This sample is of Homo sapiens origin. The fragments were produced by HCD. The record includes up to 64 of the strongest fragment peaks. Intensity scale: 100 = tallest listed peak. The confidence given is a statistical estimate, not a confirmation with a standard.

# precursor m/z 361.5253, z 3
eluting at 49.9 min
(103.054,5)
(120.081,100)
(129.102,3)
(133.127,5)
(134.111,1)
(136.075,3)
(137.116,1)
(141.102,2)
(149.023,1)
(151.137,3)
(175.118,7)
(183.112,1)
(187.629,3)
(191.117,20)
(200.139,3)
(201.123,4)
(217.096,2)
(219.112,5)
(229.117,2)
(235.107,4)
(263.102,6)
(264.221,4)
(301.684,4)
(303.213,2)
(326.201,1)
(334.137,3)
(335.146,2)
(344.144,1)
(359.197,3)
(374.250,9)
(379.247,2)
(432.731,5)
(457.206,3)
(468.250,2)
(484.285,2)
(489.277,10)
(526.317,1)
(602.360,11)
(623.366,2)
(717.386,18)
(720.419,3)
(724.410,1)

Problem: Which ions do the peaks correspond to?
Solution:
* 175.118 = y1 +R
* 303.213 = y2 +K
* 374.250 = y3 +A
* 187.629 = y3(2+)
* 489.277 = y4 +D
* 602.360 = y5 +L
* 301.684 = y5(2+)
* 717.386 = y6 +D
* 359.197 = y6(2+)
* 432.731 = y7(2+) +F
* 468.250 = y8(2+) +A
* 219.112 = b2 +FA
* 191.117 = a2
* 200.139 = internal AK
* 201.123 = internal DL-CO
* 229.117 = internal DL
* 235.107 = internal FD-CO
* 263.102 = internal FD
* 334.137 = internal AFD
* 344.144 = internal DLD
* 120.081 = imm. F

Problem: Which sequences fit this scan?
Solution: {"FAFDLDAKR": "very strong"}

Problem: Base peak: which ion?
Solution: The identity of the m/z 120.081 peak is imm. F: the immonium ion of phenylalanine.

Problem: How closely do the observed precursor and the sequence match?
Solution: The expected m/z is 361.5258, making the error -1.5 ppm.

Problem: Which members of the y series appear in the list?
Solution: y1, y2, y3, y4, y5, y6, y7 and y8.

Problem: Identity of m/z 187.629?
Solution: The signal at m/z 187.629 corresponds to y3(2+), namely the last 3 residues (AKR), charge 2+.